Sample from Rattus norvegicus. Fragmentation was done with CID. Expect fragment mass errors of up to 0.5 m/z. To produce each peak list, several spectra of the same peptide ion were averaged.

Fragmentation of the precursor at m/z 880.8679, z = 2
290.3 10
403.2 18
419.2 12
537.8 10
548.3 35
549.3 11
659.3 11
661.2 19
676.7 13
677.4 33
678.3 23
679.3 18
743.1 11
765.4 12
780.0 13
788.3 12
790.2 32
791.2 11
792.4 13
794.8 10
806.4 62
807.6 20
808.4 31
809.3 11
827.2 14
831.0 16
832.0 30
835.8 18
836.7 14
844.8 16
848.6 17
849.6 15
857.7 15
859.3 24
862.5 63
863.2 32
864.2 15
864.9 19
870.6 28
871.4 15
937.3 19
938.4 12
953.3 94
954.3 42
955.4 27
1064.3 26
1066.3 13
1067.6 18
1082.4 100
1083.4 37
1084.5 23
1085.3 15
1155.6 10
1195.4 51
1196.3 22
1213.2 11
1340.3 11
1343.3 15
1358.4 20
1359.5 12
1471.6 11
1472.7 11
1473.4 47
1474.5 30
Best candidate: TWDYLEFEEEEDR
Posterior probability: 0.99
Other contenders: -
Mods: none
Elemental formula: C78H105N17O30
Backbone bonds with an ion: 10 of 12
Fragment matches: y2 = 290.3, b3 = 403.2, y3 = 419.2, y4 = 548.3, y4 13C = 549.3, y5-H2O = 659.3, b5-H2O = 661.2, y5 = 677.4, y6-H2O = 788.3, y6 = 806.4, y6 13C = 807.6, b6 = 808.4, b6 13C = 809.3, b7-H2O = 937.3, b7-H2O 13C = 938.4, y7 = 953.3, y7 13C = 954.3, y8-H2O = 1064.3, b8-H2O = 1066.3, y8 = 1082.4, y8 13C = 1083.4, y9 = 1195.4, y9 13C = 1196.3, y10 = 1358.4, y10 13C = 1359.5, b11 = 1471.6, b11 13C = 1472.7, y11 = 1473.4, y11 13C = 1474.5